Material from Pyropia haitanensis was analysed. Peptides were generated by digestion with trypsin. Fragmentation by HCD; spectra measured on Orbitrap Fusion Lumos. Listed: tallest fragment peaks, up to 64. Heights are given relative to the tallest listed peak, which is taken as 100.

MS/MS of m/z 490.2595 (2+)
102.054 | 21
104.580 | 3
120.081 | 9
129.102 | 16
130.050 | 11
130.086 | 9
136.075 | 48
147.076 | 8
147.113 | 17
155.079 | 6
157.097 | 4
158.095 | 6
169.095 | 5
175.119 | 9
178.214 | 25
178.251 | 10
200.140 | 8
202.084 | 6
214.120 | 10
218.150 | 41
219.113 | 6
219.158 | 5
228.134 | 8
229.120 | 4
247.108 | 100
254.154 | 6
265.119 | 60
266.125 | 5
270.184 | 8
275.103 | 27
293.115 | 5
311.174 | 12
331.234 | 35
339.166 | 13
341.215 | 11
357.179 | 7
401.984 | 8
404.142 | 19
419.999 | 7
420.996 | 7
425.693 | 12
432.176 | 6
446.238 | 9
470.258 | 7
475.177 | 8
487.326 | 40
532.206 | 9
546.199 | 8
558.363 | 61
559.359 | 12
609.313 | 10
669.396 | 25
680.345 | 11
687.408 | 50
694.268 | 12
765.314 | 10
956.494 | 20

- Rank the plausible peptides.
  1. EYEAGVIAK (99%)

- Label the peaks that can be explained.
  102.054  a1
129.102  y1-H2O
130.086  y1-NH3
136.075  Y immonium
147.113  y1
157.097  int. GV
200.140  y2-H2O
218.150  y2
228.134  int. AGV
265.119  a2
270.184  int. GVI
275.103  b2-H2O
293.115  b2
331.234  y3
357.179  int. EAGV
404.142  b3-H2O
475.177  b4-H2O
487.326  y5
532.206  b5-H2O
558.363  y6
669.396  y7-H2O
687.408  y7

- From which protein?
  Uncharacterized protein (I4F81_011262, A0ACC3CFS3, Pyropia yezoensis), residues 161 to 169.

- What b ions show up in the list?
  b2.